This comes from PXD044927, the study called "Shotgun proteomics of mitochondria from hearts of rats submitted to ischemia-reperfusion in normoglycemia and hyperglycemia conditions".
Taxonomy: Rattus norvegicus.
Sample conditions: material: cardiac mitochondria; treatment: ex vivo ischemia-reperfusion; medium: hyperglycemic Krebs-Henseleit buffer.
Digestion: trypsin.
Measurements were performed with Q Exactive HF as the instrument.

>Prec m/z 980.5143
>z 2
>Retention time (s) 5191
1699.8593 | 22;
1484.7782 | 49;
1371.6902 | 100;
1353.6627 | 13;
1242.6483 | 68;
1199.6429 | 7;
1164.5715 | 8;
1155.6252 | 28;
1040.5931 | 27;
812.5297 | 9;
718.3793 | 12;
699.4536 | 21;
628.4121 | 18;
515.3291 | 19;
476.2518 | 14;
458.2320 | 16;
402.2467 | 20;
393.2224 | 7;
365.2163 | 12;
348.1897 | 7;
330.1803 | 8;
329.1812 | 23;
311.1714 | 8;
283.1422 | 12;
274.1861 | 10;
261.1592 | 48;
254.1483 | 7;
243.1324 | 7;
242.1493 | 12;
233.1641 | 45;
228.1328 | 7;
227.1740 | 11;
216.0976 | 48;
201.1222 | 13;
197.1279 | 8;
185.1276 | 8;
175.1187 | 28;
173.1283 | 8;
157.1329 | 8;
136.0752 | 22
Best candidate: FLSQIESDC(+125.05)LALLQVR (99%)
PTMs: N-ethylmaleimide on C9
Monoisotopic mass: 1959.0135 Da
Mass error: +0.3 ppm
Backbone bonds with an ion: 14 of 15
Protein: Hexokinase-2 (Hk2, P27881)
Protein positions: 786-801
Observed mass: 1959.014 Da
What each peak is: 175.1187 y1, 274.1861 y2, 402.2467 y3, 515.3291 y4, 628.4121 y5, 699.4536 y6, 812.5297 y7, 1040.5931 y8, 1155.6252 y9, 1242.6483 y10, 1371.6902 y11, 1484.7782 y12, 1699.8593 y14, 261.1592 b2, 348.1897 b3, 476.2518 b4, 718.3793 b6, 1353.6627 y11-18, 330.1803 b3-18, 458.2320 b4-18, 233.1641 a2, 157.1329 int LA-28, 173.1283 int LS-28, 185.1276 int LA, 201.1222 int LS, 216.0976 int SQ, 227.1740 int LL, 228.1328 int QV, 242.1493 int QI, 243.1324 int IE, 311.1714 int LSQ-18, 329.1812 int LSQ